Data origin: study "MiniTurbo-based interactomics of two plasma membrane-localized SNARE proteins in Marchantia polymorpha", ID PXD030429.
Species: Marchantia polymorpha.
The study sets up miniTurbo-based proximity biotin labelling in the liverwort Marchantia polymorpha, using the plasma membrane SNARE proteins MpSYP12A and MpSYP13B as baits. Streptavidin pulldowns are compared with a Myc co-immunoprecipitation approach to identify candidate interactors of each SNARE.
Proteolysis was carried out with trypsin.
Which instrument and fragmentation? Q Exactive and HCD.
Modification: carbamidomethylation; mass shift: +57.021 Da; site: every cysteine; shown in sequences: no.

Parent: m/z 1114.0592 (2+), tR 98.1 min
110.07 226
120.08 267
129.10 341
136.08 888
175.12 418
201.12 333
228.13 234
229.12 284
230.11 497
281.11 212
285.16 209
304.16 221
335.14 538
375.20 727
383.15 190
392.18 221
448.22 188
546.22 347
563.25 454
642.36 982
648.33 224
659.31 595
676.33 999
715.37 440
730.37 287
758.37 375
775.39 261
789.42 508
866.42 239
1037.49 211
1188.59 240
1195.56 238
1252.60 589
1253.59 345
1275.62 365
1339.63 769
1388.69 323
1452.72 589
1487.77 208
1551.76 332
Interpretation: DLYGNIVLSGGTTM[Oxidation]FPGIAER (confidence 0.99)
Mods: oxidation on M14
Chemical formula: C98H155N25O32S
Monoisotopic mass: 2226.0991 Da
Precursor error: +2.1 ppm
Explained intensity: 78%
Backbone bonds with an ion: 14 of 20
Order not shown by the fragments: D1-L2, G4-N5, G11-T12, T13-M14, P16-I18
Labelled peaks:
110.07 226 ?
120.08 267 imm(F)
129.10 341 ?
136.08 888 imm(Y)
175.12 418 y1
201.12 333 a2
228.13 234 int. NI
229.12 284 b2
230.11 497 ?
281.11 212 ?
285.16 209 int. GNI
304.16 221 y2
335.14 538 int. YGN
375.20 727 y3
383.15 190 ?
392.18 221 b3
448.22 188 int. LYGN
546.22 347 b5-NH3
563.25 454 b5
642.36 982 y6
648.33 224 ?
659.31 595 b6-NH3
676.33 999 b6
715.37 440 ?
730.37 287 ?
758.37 375 b7-NH3
775.39 261 b7
789.42 508 y7
866.42 239 ?
1037.49 211 y9
1188.59 240 y12-CH4SO
1195.56 238 y11
1252.60 589 y12
1253.59 345 ?
1275.62 365 y13-CH4SO
1339.63 769 y13
1388.69 323 ?
1452.72 589 y14
1487.77 208 ?
1551.76 332 y15